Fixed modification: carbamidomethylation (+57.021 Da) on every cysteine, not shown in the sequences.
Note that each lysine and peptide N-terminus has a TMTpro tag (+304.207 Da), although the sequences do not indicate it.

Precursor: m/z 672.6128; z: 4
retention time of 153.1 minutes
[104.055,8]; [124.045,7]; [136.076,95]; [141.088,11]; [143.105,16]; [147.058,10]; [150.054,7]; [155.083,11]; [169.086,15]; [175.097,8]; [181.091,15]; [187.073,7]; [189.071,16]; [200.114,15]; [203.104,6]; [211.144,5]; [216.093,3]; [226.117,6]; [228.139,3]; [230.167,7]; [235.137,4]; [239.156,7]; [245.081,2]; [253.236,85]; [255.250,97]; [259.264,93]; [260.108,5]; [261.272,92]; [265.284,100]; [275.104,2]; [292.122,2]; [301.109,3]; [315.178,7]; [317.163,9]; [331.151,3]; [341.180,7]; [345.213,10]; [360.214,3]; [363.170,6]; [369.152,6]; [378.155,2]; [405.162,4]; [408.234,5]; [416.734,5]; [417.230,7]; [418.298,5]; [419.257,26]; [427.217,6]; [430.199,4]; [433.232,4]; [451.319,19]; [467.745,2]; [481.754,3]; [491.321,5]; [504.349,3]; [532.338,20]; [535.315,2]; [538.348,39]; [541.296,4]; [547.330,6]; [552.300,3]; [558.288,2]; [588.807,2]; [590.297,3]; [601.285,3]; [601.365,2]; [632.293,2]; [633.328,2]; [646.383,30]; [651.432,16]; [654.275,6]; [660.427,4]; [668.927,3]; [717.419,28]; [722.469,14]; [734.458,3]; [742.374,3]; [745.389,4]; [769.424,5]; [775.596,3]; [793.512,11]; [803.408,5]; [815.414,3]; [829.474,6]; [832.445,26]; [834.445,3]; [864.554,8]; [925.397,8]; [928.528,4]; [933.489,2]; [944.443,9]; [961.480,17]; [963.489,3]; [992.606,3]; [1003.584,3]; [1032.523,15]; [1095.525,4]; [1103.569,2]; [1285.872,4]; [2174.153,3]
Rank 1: NINADEAAAMGAVYQAAALSK
Assignment confidence: confident, 99%
Modifications: only the fixed ones
Chemical formula: C104[13C]14H193N27[15N]4O37S
Error: -0.9 ppm
Intensity explained: 31%
Neutral mass: 2686.422 Da
Order not shown by the fragments: A9-Y14
Assigned peaks: 104.055 (M immonium), 136.076 (Y immonium), 260.108 (int AMG), 419.257 (b1), 451.319 (y1), 504.349 (a2), 532.338 (b2), 538.348 (y2), 646.383 (b3), 651.432 (y3), 717.419 (b4), 722.469 (y4), 793.512 (y5), 815.414 (b5-NH3), 832.445 (b5), 864.554 (y6), 933.489 (a6), 961.480 (b6), 992.606 (y7), 1032.523 (b7), 1103.569 (b8)

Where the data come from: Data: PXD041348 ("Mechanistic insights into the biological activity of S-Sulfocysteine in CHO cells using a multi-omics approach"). The sample analysed here came from Cricetulus griseus. Cell pellets lysed in RIPA, reduced/alkylated, on-bead trypsin digestion (KingFisher), TMTpro 16plex labeling, mixed, high-pH reversed-phase fractionation; nanoLC on Aurora C18 column with timsTOF Pro in DDA-PASEF positive mode. Sample conditions: run type: fraction series; strain: CHO-K1 GS; material: cells; extract: tryptic peptides, high pH reversed-phase fraction; fraction: fraction 3. The enzyme used for digestion was trypsin. Source instrument: timsTOF Pro.